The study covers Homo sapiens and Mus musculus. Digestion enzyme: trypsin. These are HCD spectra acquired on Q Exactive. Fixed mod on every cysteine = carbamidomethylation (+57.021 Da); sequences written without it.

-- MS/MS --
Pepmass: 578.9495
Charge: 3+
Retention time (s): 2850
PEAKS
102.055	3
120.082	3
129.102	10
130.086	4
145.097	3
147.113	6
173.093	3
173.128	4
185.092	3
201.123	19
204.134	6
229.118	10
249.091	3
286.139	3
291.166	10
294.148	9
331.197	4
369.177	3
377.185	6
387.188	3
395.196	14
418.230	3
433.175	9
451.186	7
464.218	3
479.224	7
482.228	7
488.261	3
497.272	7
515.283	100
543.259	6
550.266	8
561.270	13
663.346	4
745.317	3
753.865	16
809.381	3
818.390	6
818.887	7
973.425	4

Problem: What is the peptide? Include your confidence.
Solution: VESQEREDVLAGMSGK (99%)

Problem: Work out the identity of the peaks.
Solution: a2 (201.123), y14²⁺ (753.865), y3 (291.166), b2 (229.118), y1-H2O (129.102), y6 (550.266), y15²⁺ 13C (818.887), y5 (479.224), y1 (147.113), y15²⁺ (818.390), y2 (204.134), b8 (973.425), y7 (663.346), y1-NH3 (130.086), immonium E (102.055), y15-H2O²⁺ (809.381)

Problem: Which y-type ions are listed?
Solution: y1, y2, y3, y5, y6, y7, y14 and y15.

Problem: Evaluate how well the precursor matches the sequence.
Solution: The calculated m/z comes out at 578.9491, for an error of +0.7 ppm.

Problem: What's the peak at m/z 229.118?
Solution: m/z 229.118 is identified as b2, representing the first 2 residues (VE), charge 1+.